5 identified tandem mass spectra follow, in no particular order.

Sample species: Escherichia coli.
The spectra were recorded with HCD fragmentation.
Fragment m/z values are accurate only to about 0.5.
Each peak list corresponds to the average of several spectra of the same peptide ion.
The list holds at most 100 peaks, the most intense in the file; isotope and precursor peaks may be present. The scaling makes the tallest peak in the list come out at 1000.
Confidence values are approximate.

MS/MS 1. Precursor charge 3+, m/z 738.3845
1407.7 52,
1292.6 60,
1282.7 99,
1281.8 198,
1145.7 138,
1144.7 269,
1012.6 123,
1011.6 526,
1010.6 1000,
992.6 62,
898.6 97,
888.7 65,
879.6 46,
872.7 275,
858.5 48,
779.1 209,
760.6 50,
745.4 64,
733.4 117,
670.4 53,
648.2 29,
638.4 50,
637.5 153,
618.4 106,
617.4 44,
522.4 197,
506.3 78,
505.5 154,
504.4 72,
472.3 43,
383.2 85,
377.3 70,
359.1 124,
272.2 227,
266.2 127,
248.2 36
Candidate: GDIDANAFQHKPYL(+6.02)DQQL(+6.02)K 90%
PTMs: a heavy SILAC label on L14 and a heavy SILAC label on L18
Organism: Escherichia coli
Ion assignments: 248.2: y2-H2O; 266.2: y2; 377.3: y3-NH3; 383.2: b4-H2O; 472.3: b5; 504.4: y4-H2O; 522.4: y4; 637.5: y5; 638.4: y5 isotope; 648.2: b12++; 779.1: y12++; 1144.7: y9; 1145.7: y9 isotope; 1281.8: y10; 1282.7: y10 isotope

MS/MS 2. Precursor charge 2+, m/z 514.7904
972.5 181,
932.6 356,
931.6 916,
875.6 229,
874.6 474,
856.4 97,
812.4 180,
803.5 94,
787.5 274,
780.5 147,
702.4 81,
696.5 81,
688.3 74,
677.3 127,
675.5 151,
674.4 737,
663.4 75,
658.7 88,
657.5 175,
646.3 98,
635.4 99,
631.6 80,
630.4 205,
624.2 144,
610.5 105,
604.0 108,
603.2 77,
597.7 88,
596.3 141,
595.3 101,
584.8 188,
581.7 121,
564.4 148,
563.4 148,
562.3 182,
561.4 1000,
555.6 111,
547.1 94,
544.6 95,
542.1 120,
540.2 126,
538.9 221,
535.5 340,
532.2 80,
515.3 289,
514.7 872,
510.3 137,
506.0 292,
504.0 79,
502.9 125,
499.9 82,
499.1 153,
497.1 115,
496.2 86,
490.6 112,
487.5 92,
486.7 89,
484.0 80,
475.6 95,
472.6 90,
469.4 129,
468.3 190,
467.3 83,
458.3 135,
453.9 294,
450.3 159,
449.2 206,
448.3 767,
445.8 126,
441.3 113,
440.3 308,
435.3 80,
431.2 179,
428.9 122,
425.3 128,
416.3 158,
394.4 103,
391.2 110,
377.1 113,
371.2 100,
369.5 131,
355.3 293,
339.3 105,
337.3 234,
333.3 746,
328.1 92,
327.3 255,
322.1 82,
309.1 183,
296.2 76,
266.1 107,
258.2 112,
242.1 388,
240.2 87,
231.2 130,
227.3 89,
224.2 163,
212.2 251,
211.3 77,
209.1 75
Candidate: PGSLLIN(+0.98)ASR 99%
PTMs: deamidation on N7
Organism: Escherichia coli
Ion assignments: 224.2: b3-H2O; 242.1: b3; 327.3: a4; 333.3: y3; 337.3: b4-H2O; 355.3: b4; 431.2: y4-NH3; 448.3: y4; 449.2: y4 isotope; 468.3: b5; 506.0: prec-H2O++; 561.4: y5; 562.3: y5 isotope; 674.4: y6; 675.5: y6 isotope; 696.5: b7; 787.5: y7; 874.6: y8; 875.6: y8 isotope; 931.6: y9; 932.6: y9 isotope

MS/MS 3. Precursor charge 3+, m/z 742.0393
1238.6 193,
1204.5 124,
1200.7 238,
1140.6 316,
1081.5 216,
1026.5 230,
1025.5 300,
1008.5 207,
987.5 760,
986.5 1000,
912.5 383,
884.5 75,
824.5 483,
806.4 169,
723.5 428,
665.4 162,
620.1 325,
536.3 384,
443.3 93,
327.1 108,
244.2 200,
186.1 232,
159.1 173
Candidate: APADGWVTNLNVYTGEFITR 90%
PTMs: none
Organism: Escherichia coli
Ion assignments: 159.1: imm. W; 327.1: a4; 536.3: y4; 620.1: b12++; 665.4: y5; 806.4: y7-NH3; 884.5: a9; 912.5: b9; 986.5: y8; 987.5: y8 isotope; 1008.5: b10-NH3; 1025.5: b10 or b19++; 1238.6: b12

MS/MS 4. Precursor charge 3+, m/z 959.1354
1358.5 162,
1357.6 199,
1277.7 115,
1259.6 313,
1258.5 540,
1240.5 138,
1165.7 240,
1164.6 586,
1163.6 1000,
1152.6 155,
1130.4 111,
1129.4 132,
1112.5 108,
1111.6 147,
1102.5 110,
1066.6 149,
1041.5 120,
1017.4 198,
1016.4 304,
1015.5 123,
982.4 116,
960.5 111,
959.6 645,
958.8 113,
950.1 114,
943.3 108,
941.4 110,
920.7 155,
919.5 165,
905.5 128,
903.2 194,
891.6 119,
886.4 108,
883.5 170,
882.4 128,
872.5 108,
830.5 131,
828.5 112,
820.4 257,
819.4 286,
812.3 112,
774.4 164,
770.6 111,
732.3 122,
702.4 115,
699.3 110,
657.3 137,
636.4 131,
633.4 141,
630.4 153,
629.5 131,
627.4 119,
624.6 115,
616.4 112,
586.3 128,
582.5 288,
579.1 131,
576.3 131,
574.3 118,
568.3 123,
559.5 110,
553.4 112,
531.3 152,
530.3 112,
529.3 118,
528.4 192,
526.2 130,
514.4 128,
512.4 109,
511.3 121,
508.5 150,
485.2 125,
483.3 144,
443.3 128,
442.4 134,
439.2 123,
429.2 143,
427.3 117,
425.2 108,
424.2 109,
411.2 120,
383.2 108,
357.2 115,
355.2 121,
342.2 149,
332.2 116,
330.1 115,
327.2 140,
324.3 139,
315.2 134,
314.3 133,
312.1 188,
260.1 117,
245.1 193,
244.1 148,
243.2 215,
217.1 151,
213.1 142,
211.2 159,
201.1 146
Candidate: AN(+0.98)AGGGVEDEDIEVLELPFSQALEMIK 99%
PTMs: deamidation on N2
Organism: Escherichia coli
Ion assignments: 243.2: y2-NH3; 315.2: b4; 411.2: b6-H2O; 429.2: b6; 511.3: b7-NH3; 582.5: y10++; 616.4: y5-NH3; 633.4: y5; 657.3: b8; 905.5: b18++; 919.5: y8; 1016.4: b11; 1017.4: b11 isotope; 1066.6: y9; 1163.6: y10; 1164.6: y10 isotope; 1240.5: b13-H2O; 1258.5: b13; 1259.6: b13 isotope; 1357.6: b14; 1358.5: b14 isotope

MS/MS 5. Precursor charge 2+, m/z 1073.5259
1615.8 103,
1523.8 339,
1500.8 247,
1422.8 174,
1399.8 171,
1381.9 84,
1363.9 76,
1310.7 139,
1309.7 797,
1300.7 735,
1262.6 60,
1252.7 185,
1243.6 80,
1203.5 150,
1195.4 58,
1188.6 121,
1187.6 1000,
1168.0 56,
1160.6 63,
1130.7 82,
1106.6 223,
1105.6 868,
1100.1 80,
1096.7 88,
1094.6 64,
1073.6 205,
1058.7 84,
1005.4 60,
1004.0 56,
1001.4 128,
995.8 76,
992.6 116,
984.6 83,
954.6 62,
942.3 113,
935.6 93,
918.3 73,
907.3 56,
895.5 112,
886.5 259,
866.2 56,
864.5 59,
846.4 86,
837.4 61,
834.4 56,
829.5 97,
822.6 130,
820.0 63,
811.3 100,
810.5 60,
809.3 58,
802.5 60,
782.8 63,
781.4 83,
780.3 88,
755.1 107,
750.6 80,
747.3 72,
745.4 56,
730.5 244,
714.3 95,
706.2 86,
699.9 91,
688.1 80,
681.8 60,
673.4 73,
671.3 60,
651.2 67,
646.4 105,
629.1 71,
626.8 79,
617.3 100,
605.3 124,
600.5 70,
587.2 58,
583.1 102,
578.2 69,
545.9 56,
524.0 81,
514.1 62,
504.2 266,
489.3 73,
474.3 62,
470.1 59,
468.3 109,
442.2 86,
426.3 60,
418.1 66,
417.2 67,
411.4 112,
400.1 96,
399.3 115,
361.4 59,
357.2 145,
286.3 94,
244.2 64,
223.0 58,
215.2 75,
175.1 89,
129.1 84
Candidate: MDNGLDTVIGEN(+0.98)GVLLSGGQR 99%
PTMs: deamidation on N12
Organism: Escherichia coli
Ion assignments: 175.1: y1; 286.3: y2-NH3; 399.3: y4-H2O; 417.2: y4; 418.1: b4; 504.2: y5; 514.1: b5-NH3; 617.3: y6; 629.1: b6-NH3; 646.4: b6; 730.5: y7; 747.3: b7; 829.5: y8; 846.4: b8; 886.5: y9; 984.6: y10-NH3; 1130.7: y11; 1187.6: y12; 1188.6: y12 isotope; 1243.6: b12-NH3; 1300.7: y13; 1399.8: y14; 1500.8: y15; 1615.8: y16